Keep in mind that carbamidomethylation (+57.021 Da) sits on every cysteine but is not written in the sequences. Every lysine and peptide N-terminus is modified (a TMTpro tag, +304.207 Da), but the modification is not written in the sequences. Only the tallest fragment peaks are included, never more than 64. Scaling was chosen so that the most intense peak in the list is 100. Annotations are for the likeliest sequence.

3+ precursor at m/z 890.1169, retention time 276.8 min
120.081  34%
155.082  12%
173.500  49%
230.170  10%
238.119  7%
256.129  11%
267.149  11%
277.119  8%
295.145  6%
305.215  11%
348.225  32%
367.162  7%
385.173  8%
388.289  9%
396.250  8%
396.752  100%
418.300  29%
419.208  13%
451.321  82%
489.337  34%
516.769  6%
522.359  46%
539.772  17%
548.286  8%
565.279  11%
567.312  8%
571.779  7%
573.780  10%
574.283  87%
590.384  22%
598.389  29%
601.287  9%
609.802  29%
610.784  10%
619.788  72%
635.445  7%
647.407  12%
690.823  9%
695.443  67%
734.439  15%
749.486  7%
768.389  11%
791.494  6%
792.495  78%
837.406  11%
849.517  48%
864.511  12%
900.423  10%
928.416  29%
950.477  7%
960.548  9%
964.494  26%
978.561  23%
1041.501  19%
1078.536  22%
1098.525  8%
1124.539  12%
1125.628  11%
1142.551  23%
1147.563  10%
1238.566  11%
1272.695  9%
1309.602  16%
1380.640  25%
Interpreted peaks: y1 +K (451.32); y2 +A (522.36); y3 +L (635.45); y4 +N (749.49); y5 +D (864.51); b2 +FD (567.31); b4 +SN (768.39); b5 +C (928.42); b6 +I (1041.50); b7 +T (1142.55); b7-H2O (1124.54); b10-NH3 (1380.64); a5 (900.42); TPG-H2O internal (238.12); TPG internal (256.13); PGTE internal (385.17); F immonium (120.08); cleaved tag (305.22)
Proposed sequence: FDSNCITPGTEFMDNLAK (prob. 0.99)
Error: +4.5 ppm; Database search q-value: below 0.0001; Species: Mus musculus

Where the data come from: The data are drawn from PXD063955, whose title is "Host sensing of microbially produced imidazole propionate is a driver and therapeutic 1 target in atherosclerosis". The sample was sourced from Mus musculus. Protease for the digest: trypsin. Which instrument and fragmentation? Orbitrap Fusion and HCD.